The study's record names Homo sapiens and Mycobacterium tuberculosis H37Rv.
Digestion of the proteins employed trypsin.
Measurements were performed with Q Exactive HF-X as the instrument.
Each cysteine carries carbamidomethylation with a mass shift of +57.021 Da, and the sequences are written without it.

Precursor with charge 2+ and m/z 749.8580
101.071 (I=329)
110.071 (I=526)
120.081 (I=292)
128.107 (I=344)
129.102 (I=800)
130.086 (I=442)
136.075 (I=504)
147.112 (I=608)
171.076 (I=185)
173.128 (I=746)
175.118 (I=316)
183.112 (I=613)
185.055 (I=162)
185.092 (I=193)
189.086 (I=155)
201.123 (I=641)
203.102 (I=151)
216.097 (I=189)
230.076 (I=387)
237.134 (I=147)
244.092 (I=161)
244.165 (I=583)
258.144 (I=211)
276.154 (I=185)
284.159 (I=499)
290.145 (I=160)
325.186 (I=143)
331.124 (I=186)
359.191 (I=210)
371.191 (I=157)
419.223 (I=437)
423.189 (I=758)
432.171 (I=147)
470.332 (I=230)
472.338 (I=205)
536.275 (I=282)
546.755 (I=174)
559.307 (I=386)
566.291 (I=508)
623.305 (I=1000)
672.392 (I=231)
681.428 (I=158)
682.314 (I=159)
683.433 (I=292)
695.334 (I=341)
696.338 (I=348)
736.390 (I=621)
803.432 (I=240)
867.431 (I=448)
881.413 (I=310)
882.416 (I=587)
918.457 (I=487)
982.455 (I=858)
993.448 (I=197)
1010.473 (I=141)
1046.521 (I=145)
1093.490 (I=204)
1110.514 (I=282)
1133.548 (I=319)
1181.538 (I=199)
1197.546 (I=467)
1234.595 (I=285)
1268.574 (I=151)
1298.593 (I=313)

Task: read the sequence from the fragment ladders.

Precursor (2+) at m/z 749.8580: neutral mass 1497.701 Da.

For the y series, read from the C-terminus and start from water plus a proton (19.018):
y1 147.112: +128.094 = K
y2 276.154: +129.042 = E
y3 423.189: +147.035 = M(+15.99)
y4 536.275: +113.086 = L/I
y5 623.305: +87.030 = S
y6 736.390: +113.085 = L/I
y7 867.431: +131.041 = M
y8 982.455: +115.024 = D
y9 1110.514: +128.059 = Q
y10 1197.546: +87.032 = S
y11 1298.593: +101.047 = T
MH+ - last y ion: 200.12 = a gap consistent with L/I + S, or T + V

Together the steps give <200.12>TSQDMLSLM[Oxidation]EK, with each open stretch written as its mass. I and L are not distinguished.

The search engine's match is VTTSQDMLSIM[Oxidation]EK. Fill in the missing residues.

200.12 = VT (calculated 200.116)
Peptide mass: 1497.705 Da (calculated).

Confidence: 99%
What each peak is: 147.112 (y1), 276.154 (y2), 423.189 (y3), 536.275 (y4), 623.305 (y5), 736.390 (y6), 867.431 (y7), 982.455 (y8), 1110.514 (y9), 1197.546 (y10), 1298.593 (y11), 201.123 (b2), 129.102 (y1-H2O), 130.086 (y1-NH3), 258.144 (y2-H2O), 359.191 (y3-CH4SO), 559.307 (y5-CH4SO), 672.392 (y6-CH4SO), 803.432 (y7-CH4SO), 918.457 (y8-CH4SO), 1046.521 (y9-CH4SO), 1093.490 (y9-NH3), 546.755 (y9-H2O²⁺), 1133.548 (y10-CH4SO), 1234.595 (y11-CH4SO), 183.112 (b2-H2O), 284.159 (b3-H2O), 371.191 (b4-H2O), 173.128 (a2), 171.076 (internal-TS-H2O), 185.092 (internal-TT-H2O), 189.086 (internal-TS), 203.102 (internal-TT), 216.097 (internal-SQ), 244.092 (internal-QD), 331.124 (internal-SQD), 432.171 (internal-TSQD), 101.071 (imm(Q))